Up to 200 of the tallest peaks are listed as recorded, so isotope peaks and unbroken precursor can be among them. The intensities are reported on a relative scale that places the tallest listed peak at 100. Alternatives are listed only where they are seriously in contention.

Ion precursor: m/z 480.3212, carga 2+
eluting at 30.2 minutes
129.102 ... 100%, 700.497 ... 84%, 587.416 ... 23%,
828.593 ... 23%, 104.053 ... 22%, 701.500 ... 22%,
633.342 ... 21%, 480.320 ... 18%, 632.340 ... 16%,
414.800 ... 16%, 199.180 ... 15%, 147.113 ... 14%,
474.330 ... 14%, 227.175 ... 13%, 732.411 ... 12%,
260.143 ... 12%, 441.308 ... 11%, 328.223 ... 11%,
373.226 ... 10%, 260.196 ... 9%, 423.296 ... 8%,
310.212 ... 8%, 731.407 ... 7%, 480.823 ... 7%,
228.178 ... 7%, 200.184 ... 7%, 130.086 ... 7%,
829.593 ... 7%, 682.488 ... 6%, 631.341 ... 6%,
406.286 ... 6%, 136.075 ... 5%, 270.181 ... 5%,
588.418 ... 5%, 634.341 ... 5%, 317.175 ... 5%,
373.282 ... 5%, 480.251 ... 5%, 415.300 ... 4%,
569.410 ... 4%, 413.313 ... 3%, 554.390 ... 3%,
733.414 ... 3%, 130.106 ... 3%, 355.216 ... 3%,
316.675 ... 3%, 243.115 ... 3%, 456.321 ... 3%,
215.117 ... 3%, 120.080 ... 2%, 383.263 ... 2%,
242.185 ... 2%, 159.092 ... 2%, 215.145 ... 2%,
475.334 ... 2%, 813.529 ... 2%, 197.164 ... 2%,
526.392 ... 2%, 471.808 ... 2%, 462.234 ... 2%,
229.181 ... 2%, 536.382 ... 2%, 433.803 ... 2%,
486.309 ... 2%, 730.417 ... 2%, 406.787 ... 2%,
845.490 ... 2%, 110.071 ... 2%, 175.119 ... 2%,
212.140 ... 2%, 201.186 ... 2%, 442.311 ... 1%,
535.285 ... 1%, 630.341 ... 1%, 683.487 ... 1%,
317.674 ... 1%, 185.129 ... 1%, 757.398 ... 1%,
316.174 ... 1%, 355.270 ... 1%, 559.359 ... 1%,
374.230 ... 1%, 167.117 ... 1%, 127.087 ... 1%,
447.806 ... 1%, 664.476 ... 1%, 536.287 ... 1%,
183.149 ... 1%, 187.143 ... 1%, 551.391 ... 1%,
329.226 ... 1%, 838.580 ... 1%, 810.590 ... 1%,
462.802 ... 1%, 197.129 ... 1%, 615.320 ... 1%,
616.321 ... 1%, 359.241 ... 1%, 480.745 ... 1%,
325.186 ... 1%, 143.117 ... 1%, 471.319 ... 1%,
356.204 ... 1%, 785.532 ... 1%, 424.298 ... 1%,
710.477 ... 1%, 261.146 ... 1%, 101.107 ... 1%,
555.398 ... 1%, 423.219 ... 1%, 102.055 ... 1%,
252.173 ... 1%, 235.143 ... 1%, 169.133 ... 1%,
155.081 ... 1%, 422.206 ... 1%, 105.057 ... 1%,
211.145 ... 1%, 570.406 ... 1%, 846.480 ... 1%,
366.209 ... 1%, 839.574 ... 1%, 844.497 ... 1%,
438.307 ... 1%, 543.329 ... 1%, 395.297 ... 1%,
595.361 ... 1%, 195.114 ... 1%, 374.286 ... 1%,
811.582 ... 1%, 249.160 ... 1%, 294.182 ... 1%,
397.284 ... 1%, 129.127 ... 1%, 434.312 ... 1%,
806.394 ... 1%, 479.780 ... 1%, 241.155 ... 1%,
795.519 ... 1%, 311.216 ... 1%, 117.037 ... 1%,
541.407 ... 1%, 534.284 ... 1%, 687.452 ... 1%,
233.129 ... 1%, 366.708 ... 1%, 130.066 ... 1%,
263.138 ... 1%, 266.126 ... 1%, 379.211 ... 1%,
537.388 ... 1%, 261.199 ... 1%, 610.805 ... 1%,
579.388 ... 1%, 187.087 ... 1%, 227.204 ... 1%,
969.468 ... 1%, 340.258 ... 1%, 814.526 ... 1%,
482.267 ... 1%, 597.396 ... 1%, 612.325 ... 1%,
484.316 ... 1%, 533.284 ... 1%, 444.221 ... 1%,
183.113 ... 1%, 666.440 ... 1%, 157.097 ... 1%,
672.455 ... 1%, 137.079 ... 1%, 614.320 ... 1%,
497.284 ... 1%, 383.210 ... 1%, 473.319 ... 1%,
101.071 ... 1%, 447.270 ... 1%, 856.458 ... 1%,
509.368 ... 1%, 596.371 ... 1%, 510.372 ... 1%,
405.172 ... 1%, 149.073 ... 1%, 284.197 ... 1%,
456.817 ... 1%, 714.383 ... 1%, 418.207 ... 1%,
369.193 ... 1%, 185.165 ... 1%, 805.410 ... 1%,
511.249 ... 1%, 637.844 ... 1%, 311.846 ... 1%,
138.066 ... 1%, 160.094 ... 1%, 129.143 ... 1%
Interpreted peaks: 147.113: y1 +K, 260.196: y2 +L, 373.282: y3 +L, 474.330: y4 +T, 587.416: y5 +L, 700.497: y6 +L, 828.593: y7 +K, 414.800: y7++, 260.143: b2 +MK, 373.226: b3 +L, 486.309: b4 +L, 294.182: b5++ +T, 813.529: b7 +LL, 129.102: y1-H2O, 130.086: y1-NH3, 242.185: y2-H2O, 355.270: y3-H2O, 456.321: y4-H2O, 682.488: y6-H2O, 810.590: y7-H2O, 406.286: y7-NH3++, 243.115: b2-NH3, 355.216: b3-H2O, 356.204: b3-NH3, 235.143: b4-NH3++, 795.519: b7-H2O, 785.532: a7, 471.319: prec-H2O++, 471.808: prec-NH3++, 480.320: prec++, 199.180: int LL-CO, 227.175: int LL, 310.212: int LLT-H2O, 328.223: int LLT, 441.308: int LLTL, 101.107: K immonium, 104.053: M immonium, 105.057: M immonium isotope, 261.146: b2 isotope, 261.199: y2 isotope, 311.216: int LLT-H2O isotope, 329.226: int LLT isotope, 374.230: b3 isotope, 374.286: y3 isotope, 406.787: y7-NH3++ isotope, 415.300: y7++ isotope, 442.311: int LLTL isotope, 475.334: y4 isotope, 480.823: prec++ isotope, 588.418: y5 isotope, 683.487: y6-H2O isotope, 701.500: y6 isotope, 814.526: b7 isotope, 829.593: y7 isotope
Candidates:
#1 MKLLTLLK, 99%
Formula: C45H86N10O10S | Calculated mass: 958.6249 Da | Precursor mass error: +3.1 ppm | Matched intensity: 68% | Cleavages seen: 7 of 7 | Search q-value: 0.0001 | Taxon: Akkermansia muciniphila | Neutral mass: 958.628 Da | Residues the ladder does not order: none

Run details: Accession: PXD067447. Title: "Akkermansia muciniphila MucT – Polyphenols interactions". The sample comes from Akkermansia muciniphila ATCC BAA-835. Recorded for this sample: strain: MucT (ATCC BAA-835); material: cells; medium: basal medium; treatment: vehicle control; time: 21 h. Proteins were cut into peptides with trypsin. Instrument: Orbitrap Exploris 480; fragmentation: HCD.